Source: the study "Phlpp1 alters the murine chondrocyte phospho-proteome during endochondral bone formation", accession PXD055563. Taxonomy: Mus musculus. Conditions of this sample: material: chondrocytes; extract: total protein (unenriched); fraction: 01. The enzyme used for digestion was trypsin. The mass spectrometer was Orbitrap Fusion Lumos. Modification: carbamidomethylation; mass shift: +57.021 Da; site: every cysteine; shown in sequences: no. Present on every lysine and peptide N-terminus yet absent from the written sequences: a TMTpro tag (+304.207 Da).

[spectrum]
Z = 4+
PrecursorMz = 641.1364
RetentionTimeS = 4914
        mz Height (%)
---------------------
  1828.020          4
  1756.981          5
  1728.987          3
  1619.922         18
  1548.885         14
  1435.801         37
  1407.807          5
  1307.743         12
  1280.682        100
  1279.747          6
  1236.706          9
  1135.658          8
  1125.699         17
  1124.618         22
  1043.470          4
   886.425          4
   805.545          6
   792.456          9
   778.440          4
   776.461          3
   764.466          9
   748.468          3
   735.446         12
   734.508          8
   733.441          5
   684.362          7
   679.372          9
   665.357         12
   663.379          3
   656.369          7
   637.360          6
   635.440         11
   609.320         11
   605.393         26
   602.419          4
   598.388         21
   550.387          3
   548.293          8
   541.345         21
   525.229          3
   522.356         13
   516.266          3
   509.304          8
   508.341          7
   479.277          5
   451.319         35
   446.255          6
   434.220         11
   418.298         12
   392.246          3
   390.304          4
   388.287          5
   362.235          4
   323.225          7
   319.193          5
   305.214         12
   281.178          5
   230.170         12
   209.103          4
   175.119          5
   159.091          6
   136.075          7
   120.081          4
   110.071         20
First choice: KGPEDTAQLAHAVLAK - confident
PTMs: only the fixed ones
Formula: C96[13C]21H196N24[15N]6O32
Precursor error: +0.2 ppm
Cleavages seen: 11 of 15
Protein's organism: Mus musculus
Order not shown by the fragments: K1-D5
Peak identities:
- 110.071: imm(H)
- 305.214: tag ion
- 451.319: y1
- 522.356: y2
- 635.440: y3
- 734.508: y4
- 805.545: y5
- 1135.658: b5
- 1236.706: b6
- 1279.747: a7
- 1307.743: b7
- 1407.807: a8
- 1435.801: b8
- 1548.885: b9
- 1619.922: b10
- 1728.987: a11
- 1756.981: b11
- 1828.020: b12